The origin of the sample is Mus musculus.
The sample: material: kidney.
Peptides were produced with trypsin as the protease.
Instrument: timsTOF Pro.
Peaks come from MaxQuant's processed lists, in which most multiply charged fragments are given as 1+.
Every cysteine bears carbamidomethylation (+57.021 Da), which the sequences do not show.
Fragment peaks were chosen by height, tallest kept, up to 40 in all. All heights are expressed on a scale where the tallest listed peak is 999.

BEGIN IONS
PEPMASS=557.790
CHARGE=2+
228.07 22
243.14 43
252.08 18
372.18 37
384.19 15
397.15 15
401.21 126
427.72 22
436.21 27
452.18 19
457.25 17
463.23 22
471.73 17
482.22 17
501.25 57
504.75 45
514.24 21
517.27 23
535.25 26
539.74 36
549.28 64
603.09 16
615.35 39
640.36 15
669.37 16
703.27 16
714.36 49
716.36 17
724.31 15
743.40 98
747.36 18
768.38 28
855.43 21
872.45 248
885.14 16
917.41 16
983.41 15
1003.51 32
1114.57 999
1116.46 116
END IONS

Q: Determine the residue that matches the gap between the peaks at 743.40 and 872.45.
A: The difference is 129.05, which corresponds to glutamate (E), residue mass 129.04.

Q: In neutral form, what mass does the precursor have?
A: The expression (m/z − 1.00728) × 2 evaluates to 1113.565 Da.

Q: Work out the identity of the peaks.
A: 401.21 y3 +PER; 615.35 y4 +K[hydroxyisobutyryl]; 743.40 y5 +Q; 872.45 y6 +E; 501.25 y7++ +E; 243.14 b2 +LE; 372.18 b3 +E; 714.36 b5 +QK[hydroxyisobutyryl]; 384.19 y3-NH3; 855.43 y6-NH3; 427.72 y6-H2O++; 482.22 b4-H2O; 549.28 precursor-NH3++; 1114.57 precursor

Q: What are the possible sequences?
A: LEEQK[hydroxyisobutyryl]PER, 90%

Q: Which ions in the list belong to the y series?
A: y3, y4, y5, y6 and y7.